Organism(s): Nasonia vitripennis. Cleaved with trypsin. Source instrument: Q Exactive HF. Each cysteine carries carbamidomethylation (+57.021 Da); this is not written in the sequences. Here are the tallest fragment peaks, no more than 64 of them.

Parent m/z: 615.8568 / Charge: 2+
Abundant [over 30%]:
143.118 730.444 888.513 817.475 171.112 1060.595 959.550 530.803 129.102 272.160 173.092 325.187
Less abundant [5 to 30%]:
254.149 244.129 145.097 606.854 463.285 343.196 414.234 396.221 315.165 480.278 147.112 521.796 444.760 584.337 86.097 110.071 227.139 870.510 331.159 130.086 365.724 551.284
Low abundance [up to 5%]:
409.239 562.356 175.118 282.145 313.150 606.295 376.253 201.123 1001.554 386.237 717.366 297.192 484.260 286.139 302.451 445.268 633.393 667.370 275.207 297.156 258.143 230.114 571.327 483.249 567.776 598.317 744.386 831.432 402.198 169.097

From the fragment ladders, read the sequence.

Precursor m/z 615.8568 at 2+ works out to 1229.699 Da neutral mass.

y ladder, starting at 19.018 for water plus a proton, read from the C-terminus:
y1 147.112: +128.094 = K
y2 275.207: +128.095 = K
y3 376.253: +101.046 = T
y4 463.285: +87.032 = S
y5 562.356: +99.071 = V
y6 633.393: +71.037 = A
y7 730.444: +97.051 = P
y8 817.475: +87.031 = S
y9 888.513: +71.038 = A
y10 959.550: +71.037 = A
y11 1060.595: +101.045 = T
From the last y ion to the whole peptide (MH+): 170.11 = a gap (could be A + V, or G + L/I, in either order)

The b-ion series, read from the N-terminus, with a start of 1.007 (one proton):
b2 171.112: +170.105 = a gap (could be A + V, or G + L/I, in either order)
b3 272.160: +101.048 = T
b4 343.196: +71.036 = A
b5 414.234: +71.038 = A
b7 598.317: +184.083 = a gap (could be P + S, in either order)

From these steps alone: [170.105 Da]TAASPAVSTKK.

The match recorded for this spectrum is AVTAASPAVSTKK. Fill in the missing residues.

Gap 170.105 -> AV (170.106)
Peptide mass: 1229.698 Da (calculated).

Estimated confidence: 0.99
Peak identities: y1 +K (147.112), y2 +K (275.207), y3 +T (376.253), y4 +S (463.285), y5 +V (562.356), y6 +A (633.393), y7 +P (730.444), y7(2+) (365.724), y8 +S (817.475), y8(2+) (409.239), y9 +A (888.513), y9(2+) (444.760), y10 +A (959.550), y10(2+) (480.278), y11 +T (1060.595), y11(2+) (530.803), b2 +AV (171.112), b3 +T (272.160), b4 +A (343.196), b5 +A (414.234), b7 +SP (598.317), y1-H2O (129.102), y1-NH3 (130.086), y9-H2O (870.510), y11-H2O(2+) (521.796), y12-H2O(2+) (571.327), b3-H2O (254.149), b4-H2O (325.187), b5-H2O (396.221), b6-H2O (483.249), a2 (143.118), a5 (386.237), prec-H2O(2+) (606.854), internal TA-CO (145.097), internal PA (169.097), internal TA (173.092), internal VT (201.123), internal AAS (230.114), internal TAA (244.129), internal AVS (258.143), internal TAAS (331.159), internal PAVSTK (584.337)